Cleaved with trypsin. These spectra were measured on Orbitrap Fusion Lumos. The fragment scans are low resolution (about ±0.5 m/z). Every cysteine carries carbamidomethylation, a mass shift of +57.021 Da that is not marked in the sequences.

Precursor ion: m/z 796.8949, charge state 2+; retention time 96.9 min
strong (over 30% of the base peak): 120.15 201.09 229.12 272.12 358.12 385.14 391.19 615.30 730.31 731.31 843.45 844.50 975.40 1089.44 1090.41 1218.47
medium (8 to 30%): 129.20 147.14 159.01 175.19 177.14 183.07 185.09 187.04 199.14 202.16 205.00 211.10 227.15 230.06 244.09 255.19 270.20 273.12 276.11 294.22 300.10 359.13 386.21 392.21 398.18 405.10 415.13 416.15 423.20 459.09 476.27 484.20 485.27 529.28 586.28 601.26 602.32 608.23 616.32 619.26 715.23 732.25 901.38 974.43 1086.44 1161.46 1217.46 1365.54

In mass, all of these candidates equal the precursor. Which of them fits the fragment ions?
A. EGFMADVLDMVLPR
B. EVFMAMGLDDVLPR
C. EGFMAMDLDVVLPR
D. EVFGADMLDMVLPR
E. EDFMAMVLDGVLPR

Answer D: EVFGADMLDMVLPR.

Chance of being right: 0.99
Fragment assignments: imm(F) at 120.15, y1 at 175.19, a2 at 201.09, b2-H2O at 211.10, b2 at 229.12, y2 at 272.12, b3-H2O at 358.12, b3-H2O iso1 at 359.13, y3 at 385.14, a4 at 405.10, b4-H2O at 415.13, a5 at 476.27, y4 at 484.20, b6-H2O at 601.26, y5 at 615.30, b6 at 619.26, y6 at 730.31, y7 at 843.45, y8 at 974.43, y9 at 1089.44, y11 at 1217.46